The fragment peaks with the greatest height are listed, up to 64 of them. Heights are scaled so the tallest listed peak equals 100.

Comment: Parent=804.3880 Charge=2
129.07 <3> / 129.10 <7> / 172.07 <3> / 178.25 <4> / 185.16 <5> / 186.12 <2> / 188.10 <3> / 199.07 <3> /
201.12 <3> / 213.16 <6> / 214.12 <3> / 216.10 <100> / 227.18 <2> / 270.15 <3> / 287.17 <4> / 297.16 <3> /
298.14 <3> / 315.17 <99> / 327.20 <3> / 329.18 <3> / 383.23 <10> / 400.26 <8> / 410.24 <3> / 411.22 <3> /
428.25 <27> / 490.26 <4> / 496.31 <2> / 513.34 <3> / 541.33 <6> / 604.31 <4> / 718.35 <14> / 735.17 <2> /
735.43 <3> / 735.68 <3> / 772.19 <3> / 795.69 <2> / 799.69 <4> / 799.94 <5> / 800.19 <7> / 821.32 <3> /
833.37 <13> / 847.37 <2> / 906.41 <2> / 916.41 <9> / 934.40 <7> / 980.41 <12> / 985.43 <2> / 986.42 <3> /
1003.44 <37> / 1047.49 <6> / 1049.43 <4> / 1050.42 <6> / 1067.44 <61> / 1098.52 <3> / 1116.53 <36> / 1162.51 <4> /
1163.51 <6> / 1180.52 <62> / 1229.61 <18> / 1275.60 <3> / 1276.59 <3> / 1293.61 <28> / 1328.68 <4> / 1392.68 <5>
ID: TNVILSM[Oxidation]DNNRSLD
P(correct): 0.65
Not ruled out: TNVILSM[Oxidation]DNSRNLD (0.35)
The evidence is split between these peptides.
Marked peaks, assuming the first: internal VI-CO = 185.16, internal NV-CO = 186.12, a(2)+ = 188.10, b(2)-NH3+ = 199.07, internal LS = 201.12, internal VI = 213.16, internal NV = 214.12, b(2)+ = 216.10, internal IL = 227.18, a(3)+ = 287.17, b(3)-H2O+ = 297.16, b(3)-NH3+ = 298.14, b(3)+ = 315.17, internal NVI = 327.20, a(4)+ = 400.26, b(4)-H2O+ = 410.24, b(4)-NH3+ = 411.22, b(4)+ = 428.25, y(4)+ = 490.26, a(5)+ = 513.34, b(5)+ = 541.33, y(5)+ = 604.31, y(6)+ = 718.35, y(7)+ = 833.37, y(8)-CH4SO+ = 916.41, y(8)+ = 980.41, y(9)-CH4SO+ = 1003.44, y(9)-H2O+ = 1049.43, y(9)-NH3+ = 1050.42, y(9)+ = 1067.44, y(10)-CH4SO+ = 1116.53, y(10)-H2O+ = 1162.51, y(10)-NH3+ = 1163.51, y(10)+ = 1180.52, y(11)-CH4SO+ = 1229.61, y(11)-H2O+ = 1275.60, y(11)-NH3+ = 1276.59, y(11)+ = 1293.61, y(12)-CH4SO+ = 1328.68, y(12)+ = 1392.68

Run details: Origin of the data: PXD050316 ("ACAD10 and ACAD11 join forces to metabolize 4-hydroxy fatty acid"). Sampled organism(s): Homo sapiens. Recorded for this sample: material: cell lysate affinity pull-down; extract: anti-HA pull-down. Proteins were proteolysed with Glu-C. The instrument in this experiment was Orbitrap Fusion Lumos; ions were fragmented by HCD.